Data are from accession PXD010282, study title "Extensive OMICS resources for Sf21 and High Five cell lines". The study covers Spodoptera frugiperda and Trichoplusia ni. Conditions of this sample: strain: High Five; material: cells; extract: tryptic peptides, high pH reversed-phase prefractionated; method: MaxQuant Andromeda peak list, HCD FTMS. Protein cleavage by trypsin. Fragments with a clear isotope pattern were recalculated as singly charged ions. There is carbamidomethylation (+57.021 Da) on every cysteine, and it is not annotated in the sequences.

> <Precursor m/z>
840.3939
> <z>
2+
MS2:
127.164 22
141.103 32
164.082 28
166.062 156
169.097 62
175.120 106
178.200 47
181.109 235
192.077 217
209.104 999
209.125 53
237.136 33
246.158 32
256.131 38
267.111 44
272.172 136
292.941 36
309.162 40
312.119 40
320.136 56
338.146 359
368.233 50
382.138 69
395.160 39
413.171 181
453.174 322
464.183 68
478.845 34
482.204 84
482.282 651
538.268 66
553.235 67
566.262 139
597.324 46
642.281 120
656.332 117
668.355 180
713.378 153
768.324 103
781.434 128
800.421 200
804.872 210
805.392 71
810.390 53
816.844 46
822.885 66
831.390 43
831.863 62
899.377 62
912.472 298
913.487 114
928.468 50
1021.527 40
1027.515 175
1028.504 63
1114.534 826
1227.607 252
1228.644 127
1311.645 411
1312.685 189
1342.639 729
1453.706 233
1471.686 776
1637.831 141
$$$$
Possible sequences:
1. AHEDLSDMLADHVAR: near certain
Modified residues: none
Monoisotopic mass: 1678.7733 Da
Residues whose order the peaks leave open: A10-D11, H12-V13
Fragment ions: y1 (175.120) | y2 (246.158) | y4 (482.282) | y6 (668.355) | y7 (781.434) | y8 (912.472) | y9 (1027.515) | y10 (1114.534) | y11 (1227.607) | y12 (1342.639) | y13 (1471.686) | y14²⁺ (804.872) | b2 (209.104) | b3 (338.146) | b4 (453.174) | b5 (566.262) | b7 (768.324) | b3-H2O (320.136) | a2 (181.109) | parent-H2O²⁺ (831.390) | int HV (237.136) | int HE (267.111) | int HED (382.138)